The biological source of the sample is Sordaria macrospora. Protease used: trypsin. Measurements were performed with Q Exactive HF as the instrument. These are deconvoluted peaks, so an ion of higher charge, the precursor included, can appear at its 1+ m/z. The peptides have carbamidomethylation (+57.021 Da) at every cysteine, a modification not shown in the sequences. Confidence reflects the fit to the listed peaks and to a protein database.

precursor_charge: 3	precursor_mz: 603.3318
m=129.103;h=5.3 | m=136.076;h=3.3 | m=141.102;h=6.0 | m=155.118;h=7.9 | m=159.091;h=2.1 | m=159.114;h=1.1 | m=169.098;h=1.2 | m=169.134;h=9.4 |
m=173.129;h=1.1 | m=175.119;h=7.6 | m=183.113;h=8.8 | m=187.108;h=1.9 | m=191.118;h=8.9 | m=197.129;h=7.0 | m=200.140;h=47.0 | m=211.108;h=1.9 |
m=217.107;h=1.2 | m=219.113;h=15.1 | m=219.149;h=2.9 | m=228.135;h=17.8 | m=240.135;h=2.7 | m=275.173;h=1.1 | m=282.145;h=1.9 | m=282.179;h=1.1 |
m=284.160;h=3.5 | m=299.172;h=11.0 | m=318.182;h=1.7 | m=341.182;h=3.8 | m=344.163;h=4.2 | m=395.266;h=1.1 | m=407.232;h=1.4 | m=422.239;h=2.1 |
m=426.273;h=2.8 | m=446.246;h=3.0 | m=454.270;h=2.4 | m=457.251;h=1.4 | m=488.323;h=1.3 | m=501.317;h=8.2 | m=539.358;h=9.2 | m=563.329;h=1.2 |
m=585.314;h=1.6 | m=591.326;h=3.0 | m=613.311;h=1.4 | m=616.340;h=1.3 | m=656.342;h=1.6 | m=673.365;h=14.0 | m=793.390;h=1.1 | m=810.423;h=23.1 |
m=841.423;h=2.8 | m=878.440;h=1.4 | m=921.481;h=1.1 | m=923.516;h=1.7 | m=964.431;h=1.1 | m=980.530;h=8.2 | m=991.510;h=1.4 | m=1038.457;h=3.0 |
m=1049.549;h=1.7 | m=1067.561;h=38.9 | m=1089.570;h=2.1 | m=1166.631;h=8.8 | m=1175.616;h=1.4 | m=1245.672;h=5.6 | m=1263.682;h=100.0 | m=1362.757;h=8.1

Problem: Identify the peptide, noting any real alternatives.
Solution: NIAFVPVSGLHGDNLVR
Probability correct: 99%
Other possibilities: n/a

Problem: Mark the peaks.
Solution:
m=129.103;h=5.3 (?) | m=136.076;h=3.3 (?) | m=141.102;h=6.0 (?) | m=155.118;h=7.9 (?) | m=159.091;h=2.1 (?) | m=159.114;h=1.1 (internal VS-CO) | m=169.098;h=1.2 (internal VS-H2O) | m=169.134;h=9.4 (internal VP-CO) |
m=173.129;h=1.1 (?) | m=175.119;h=7.6 (y1) | m=183.113;h=8.8 (?) | m=187.108;h=1.9 (internal VS) | m=191.118;h=8.9 (internal AF-CO) | m=197.129;h=7.0 (internal VP) | m=200.140;h=47.0 (a2) | m=211.108;h=1.9 (b2-NH3) |
m=217.107;h=1.2 (?) | m=219.113;h=15.1 (internal AF) | m=219.149;h=2.9 (?) | m=228.135;h=17.8 (b2) | m=240.135;h=2.7 (?) | m=275.173;h=1.1 (?) | m=282.145;h=1.9 (b3-NH3) | m=282.179;h=1.1 (?) |
m=284.160;h=3.5 (internal PVS) | m=299.172;h=11.0 (b3) | m=318.182;h=1.7 (internal AFV) | m=341.182;h=3.8 (internal PVSG) | m=344.163;h=4.2 (?) | m=395.266;h=1.1 (?) | m=407.232;h=1.4 (?) | m=422.239;h=2.1 (?) |
m=426.273;h=2.8 (?) | m=446.246;h=3.0 (?) | m=454.270;h=2.4 (internal PVSGL) | m=457.251;h=1.4 (?) | m=488.323;h=1.3 (?) | m=501.317;h=8.2 (y4) | m=539.358;h=9.2 (?) | m=563.329;h=1.2 (?) |
m=585.314;h=1.6 (?) | m=591.326;h=3.0 (internal PVSGLH) | m=613.311;h=1.4 (?) | m=616.340;h=1.3 (y5) | m=656.342;h=1.6 (y6-NH3) | m=673.365;h=14.0 (y6) | m=793.390;h=1.1 (y7-NH3) | m=810.423;h=23.1 (y7) |
m=841.423;h=2.8 (?) | m=878.440;h=1.4 (?) | m=921.481;h=1.1 (?) | m=923.516;h=1.7 (y8) | m=964.431;h=1.1 (?) | m=980.530;h=8.2 (y9) | m=991.510;h=1.4 (?) | m=1038.457;h=3.0 (?) |
m=1049.549;h=1.7 (y10-H2O) | m=1067.561;h=38.9 (y10) | m=1089.570;h=2.1 (?) | m=1166.631;h=8.8 (y11) | m=1175.616;h=1.4 (b12-NH3) | m=1245.672;h=5.6 (y12-H2O) | m=1263.682;h=100.0 (y12) | m=1362.757;h=8.1 (y13)

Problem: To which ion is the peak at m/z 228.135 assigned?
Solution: Assignment for m/z 228.135: b2, i.e. the first 2 residues (NI), charge 1+.

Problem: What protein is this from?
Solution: Elongation factor 1 alpha-like protein (SMACR_06156, A0A8S8ZEB7), residues 336 to 352.